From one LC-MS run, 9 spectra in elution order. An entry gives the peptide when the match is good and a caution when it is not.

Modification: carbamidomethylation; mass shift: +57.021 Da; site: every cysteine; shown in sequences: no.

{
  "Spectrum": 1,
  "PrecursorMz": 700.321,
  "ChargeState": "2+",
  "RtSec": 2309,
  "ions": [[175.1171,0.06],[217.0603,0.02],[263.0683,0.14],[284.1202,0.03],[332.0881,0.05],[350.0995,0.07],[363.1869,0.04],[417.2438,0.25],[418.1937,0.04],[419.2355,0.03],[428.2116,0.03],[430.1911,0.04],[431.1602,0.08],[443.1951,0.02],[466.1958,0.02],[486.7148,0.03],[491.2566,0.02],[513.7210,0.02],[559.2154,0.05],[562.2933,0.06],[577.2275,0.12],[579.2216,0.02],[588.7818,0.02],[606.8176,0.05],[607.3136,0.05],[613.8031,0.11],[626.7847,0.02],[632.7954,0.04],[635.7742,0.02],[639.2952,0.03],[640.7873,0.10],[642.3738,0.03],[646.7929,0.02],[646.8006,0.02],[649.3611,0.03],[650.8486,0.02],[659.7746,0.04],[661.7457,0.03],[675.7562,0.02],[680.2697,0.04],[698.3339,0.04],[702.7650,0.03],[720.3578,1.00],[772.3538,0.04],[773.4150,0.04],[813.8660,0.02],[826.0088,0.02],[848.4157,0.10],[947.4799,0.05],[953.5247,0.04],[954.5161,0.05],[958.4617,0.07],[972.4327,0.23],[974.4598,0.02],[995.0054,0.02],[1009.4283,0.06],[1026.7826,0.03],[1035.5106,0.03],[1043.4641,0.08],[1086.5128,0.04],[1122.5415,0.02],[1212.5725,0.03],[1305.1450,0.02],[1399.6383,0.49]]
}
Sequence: ENIAPTEEDPER
Est. probability: 85%
Also possible: none in contention
Bonds covered: 3 of 11
Neutral mass: 1398.627 Da
Interpreted peaks: 972.4327 y8, 1043.4641 y9, 175.1171 y1, 486.7148 y8^2, 428.2116 b4, 626.7847 y11-18^2, 513.7210 y9-17^2

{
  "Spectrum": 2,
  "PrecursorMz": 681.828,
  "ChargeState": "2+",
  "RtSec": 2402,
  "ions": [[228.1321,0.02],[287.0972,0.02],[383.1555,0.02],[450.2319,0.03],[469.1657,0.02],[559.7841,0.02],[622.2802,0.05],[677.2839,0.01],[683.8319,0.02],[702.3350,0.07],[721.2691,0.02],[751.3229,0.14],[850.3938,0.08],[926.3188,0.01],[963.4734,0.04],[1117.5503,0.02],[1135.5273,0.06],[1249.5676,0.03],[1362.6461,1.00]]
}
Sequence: INGDLVEGDSSTR
Est. probability: 99%
Also possible: none in contention
Bonds covered: 7 of 12
Neutral mass: 1361.641 Da
Interpreted peaks: 1362.6461 precursor, 751.3229 y7, 850.3938 y8, 1135.5273 y11, 622.2802 y6, 963.4734 y9, 1249.5676 y12, 450.2319 y4, 383.1555 b4-17, 228.1321 b2, 287.0972 internal NGD

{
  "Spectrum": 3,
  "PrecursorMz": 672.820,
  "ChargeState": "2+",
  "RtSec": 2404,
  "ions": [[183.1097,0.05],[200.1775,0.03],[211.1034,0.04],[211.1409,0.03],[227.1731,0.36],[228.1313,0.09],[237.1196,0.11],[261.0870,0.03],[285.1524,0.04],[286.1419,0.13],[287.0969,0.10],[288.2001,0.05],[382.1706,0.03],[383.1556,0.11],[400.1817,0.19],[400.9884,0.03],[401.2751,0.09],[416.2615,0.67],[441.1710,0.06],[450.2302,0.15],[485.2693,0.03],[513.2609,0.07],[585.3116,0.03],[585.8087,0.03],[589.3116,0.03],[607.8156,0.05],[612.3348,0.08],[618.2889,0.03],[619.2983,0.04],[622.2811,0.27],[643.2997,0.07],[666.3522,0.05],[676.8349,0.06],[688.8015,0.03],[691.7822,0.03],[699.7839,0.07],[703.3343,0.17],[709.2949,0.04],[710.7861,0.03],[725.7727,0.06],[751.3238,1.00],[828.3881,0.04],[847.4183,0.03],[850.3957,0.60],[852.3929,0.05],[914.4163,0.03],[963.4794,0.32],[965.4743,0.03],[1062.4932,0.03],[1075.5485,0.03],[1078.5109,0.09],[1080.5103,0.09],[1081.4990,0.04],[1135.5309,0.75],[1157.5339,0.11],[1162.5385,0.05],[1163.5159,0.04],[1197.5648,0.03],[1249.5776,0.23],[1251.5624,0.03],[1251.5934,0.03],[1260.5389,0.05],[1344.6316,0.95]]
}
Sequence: TYLDESSESVSK
Est. probability: 85%
Also possible: none in contention
Bonds covered: 4 of 11
Neutral mass: 1343.625 Da
Interpreted peaks: 622.2811 b5, 237.1196 a2, 1080.5103 y10, 852.3929 y8, 619.2983 y6-17, 709.2949 b6, 1062.4932 y10-18

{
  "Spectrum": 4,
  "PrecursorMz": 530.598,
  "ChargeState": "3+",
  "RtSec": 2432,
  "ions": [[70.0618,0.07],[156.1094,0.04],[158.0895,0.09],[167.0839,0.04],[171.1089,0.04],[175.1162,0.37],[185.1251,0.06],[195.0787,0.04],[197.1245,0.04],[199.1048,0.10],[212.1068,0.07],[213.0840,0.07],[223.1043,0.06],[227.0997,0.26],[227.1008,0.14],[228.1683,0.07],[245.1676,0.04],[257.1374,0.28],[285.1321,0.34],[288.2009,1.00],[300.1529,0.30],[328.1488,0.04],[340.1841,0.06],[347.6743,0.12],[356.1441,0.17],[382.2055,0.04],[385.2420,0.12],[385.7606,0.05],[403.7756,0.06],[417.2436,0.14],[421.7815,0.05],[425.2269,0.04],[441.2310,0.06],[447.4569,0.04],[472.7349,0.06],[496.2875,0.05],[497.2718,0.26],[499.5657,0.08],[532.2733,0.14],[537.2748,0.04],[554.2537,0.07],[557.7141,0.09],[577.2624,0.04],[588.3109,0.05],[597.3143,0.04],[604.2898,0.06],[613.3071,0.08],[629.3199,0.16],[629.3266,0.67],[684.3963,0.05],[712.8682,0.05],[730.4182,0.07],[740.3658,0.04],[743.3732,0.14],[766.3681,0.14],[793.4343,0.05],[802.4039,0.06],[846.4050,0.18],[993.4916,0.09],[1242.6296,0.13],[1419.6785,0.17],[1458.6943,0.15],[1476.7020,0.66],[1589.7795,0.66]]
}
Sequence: IGTTSHGIGPTYEEK
Est. probability: 60%
Also possible: none in contention
Neutral mass: 1588.772 Da
Interpreted peaks: 1476.7020 y14, 1589.7795 precursor, 1419.6785 y13, 1458.6943 y14-18, 766.3681 y6, 993.4916 y9

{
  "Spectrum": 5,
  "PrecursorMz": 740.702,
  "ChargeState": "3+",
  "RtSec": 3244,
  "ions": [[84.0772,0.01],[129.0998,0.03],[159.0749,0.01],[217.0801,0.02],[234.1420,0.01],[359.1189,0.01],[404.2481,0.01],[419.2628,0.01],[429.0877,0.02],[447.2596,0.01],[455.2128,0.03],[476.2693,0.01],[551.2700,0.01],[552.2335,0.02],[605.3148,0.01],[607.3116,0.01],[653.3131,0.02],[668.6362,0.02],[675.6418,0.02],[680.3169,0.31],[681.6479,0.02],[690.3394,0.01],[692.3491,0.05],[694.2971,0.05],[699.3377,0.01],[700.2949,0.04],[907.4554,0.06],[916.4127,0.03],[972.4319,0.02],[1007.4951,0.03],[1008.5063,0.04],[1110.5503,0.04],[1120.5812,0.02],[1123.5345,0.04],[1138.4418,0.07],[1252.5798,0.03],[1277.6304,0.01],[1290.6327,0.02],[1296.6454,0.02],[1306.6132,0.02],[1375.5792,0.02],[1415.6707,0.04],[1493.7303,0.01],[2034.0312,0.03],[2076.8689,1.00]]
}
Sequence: DAIKDNDAEKIDSLSEELSK
Est. probability: 90%
Also possible: none in contention
Bonds covered: 9 of 19
Neutral mass: 2219.084 Da
Interpreted peaks: 692.3491 y6, 1008.5063 y18-18^2, 1415.6707 b13, 1110.5503 precursor^2, 1007.4951 y9, 2034.0312 y18, 972.4319 b9, 1120.5812 y10, 476.2693 y4, 605.3148 y5, 159.0749 a2, 234.1420 y2, 699.3377 b13-18^2, 607.3116 b11^2

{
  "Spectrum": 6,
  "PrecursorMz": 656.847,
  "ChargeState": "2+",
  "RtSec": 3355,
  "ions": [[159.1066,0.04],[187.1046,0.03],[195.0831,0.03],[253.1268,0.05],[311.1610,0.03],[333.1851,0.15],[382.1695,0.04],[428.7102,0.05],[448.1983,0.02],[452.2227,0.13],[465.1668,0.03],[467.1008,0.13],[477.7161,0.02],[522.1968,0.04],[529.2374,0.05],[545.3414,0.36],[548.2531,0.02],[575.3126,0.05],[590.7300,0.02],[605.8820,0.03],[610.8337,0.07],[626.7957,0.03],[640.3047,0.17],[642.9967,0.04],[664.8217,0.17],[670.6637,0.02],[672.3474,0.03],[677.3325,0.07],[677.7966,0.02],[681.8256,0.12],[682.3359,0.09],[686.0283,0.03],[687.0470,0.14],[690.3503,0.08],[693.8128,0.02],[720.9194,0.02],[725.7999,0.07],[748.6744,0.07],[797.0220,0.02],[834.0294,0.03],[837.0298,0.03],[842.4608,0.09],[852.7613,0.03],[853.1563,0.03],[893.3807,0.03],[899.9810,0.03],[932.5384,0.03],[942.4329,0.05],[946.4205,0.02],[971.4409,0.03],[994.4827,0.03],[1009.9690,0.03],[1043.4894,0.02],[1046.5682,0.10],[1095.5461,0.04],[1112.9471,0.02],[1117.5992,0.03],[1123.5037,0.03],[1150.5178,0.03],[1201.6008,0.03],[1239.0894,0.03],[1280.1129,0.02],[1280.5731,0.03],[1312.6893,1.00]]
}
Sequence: HGSPILIFDDAK
Est. probability: 60%
Also possible: none in contention
Neutral mass: 1311.679 Da
Interpreted peaks: 1312.6893 precursor, 690.3503 y6-18, 1095.5461 b10, 448.1983 y4

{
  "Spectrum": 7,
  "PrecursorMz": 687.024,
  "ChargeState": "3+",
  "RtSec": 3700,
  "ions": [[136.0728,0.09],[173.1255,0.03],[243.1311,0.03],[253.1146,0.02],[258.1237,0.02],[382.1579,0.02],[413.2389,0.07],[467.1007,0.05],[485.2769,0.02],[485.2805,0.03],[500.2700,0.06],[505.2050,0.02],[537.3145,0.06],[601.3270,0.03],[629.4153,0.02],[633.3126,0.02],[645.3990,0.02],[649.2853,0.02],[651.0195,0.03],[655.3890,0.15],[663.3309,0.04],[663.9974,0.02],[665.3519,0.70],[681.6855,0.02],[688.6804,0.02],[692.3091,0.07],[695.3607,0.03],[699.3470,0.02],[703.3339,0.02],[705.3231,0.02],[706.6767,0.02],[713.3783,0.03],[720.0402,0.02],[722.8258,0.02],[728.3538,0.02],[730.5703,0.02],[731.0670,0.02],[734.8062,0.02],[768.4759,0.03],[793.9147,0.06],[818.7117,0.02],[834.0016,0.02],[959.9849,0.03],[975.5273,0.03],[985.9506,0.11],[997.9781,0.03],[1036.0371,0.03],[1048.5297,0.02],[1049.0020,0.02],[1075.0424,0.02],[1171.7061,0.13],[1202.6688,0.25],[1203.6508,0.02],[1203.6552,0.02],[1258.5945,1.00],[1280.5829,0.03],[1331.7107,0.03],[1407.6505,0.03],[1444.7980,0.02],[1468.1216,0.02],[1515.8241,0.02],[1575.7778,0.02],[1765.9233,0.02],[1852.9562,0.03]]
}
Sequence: NNSDLALQYGNTLGINPVR
Est. probability: 90%
Also possible: none in contention
Bonds covered: 7 of 18
Neutral mass: 2058.050 Da
Interpreted peaks: 655.3890 y6, 136.0728 imm(Y), 1331.7107 y12, 768.4759 y7, 485.2805 y4, 1203.6508 y11, 1444.7980 y13, 1515.8241 y14, 728.3538 b7

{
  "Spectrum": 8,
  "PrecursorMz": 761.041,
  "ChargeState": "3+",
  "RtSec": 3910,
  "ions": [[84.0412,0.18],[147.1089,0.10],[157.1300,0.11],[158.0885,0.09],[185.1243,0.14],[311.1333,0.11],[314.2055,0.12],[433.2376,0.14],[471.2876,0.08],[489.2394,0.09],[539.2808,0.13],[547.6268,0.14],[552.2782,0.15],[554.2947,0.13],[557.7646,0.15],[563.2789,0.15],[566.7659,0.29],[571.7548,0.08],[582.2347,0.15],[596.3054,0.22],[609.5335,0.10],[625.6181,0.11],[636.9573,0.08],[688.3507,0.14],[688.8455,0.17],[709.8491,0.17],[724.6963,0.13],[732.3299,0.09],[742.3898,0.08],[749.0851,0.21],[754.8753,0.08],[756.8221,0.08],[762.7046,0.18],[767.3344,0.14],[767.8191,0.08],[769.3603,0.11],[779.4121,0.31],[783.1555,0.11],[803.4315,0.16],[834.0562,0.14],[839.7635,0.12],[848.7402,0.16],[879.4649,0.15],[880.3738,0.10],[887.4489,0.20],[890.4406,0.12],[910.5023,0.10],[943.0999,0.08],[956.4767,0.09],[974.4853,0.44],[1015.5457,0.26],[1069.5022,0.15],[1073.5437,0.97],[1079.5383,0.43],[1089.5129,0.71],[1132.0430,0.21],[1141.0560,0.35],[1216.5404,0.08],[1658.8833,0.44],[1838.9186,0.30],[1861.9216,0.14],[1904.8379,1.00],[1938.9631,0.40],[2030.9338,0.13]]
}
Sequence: TAHEIDPEWHVLMQATFQK
Est. probability: 60%
Also possible: none in contention
Neutral mass: 2280.101 Da
Interpreted peaks: 1141.0560 precursor^2, 552.2782 b5, 1216.5404 b10

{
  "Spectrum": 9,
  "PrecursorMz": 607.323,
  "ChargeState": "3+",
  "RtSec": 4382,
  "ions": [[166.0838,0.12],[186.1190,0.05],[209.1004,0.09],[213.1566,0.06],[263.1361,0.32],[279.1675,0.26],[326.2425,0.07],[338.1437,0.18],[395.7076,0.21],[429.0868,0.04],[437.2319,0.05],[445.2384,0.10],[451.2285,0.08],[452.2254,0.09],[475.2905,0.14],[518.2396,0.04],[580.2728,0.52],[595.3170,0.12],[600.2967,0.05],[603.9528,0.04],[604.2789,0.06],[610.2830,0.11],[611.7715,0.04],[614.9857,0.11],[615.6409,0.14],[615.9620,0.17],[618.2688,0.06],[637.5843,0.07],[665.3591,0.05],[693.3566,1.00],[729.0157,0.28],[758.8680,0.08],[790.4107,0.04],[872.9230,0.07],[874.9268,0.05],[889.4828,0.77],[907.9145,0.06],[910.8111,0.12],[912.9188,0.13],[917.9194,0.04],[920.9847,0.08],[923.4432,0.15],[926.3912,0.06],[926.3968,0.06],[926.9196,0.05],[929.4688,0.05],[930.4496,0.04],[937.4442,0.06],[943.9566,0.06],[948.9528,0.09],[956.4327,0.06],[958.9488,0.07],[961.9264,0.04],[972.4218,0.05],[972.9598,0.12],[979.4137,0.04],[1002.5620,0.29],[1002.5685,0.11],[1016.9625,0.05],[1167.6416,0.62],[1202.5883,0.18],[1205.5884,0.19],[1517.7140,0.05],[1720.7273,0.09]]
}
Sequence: LVLPADTNVFNALYGGR
Est. probability: 60%
Also possible: none in contention
Neutral mass: 1818.947 Da
Interpreted peaks: 452.2254 y4, 326.2425 b3, 213.1566 b2

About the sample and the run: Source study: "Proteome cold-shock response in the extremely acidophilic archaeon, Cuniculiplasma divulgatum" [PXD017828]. The analysed material came from Cuniculiplasma divulgatum. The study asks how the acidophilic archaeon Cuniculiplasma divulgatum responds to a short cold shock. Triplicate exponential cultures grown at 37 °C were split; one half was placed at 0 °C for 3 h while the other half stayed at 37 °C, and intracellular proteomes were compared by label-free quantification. Sample conditions: strain: S5 (JCM 30642T); material: cells; medium: modified DSMZ medium 88. enzyme=trypsin.